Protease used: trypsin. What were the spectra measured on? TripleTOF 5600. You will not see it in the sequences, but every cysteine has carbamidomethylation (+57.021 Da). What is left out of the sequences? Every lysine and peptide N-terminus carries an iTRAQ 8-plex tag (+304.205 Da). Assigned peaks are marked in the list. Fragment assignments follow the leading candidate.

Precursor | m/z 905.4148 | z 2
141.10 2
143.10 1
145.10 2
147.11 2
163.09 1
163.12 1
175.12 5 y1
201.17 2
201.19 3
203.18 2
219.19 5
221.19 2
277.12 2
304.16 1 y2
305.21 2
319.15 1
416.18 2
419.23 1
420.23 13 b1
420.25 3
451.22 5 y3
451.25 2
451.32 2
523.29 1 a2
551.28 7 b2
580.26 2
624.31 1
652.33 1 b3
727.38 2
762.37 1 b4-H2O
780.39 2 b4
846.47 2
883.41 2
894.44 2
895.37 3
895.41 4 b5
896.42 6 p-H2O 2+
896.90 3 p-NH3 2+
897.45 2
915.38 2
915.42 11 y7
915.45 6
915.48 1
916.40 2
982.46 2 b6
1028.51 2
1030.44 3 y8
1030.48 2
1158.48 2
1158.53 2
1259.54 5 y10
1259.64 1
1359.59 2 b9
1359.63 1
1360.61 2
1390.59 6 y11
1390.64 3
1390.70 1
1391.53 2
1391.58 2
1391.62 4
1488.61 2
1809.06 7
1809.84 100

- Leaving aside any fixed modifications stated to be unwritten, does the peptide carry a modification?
  The answer is no.

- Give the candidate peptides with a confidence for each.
  1) DMTQDSTFEFER (almost certain)

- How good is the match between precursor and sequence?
  From the calculated m/z, 905.4170, an error of -2.4 ppm follows.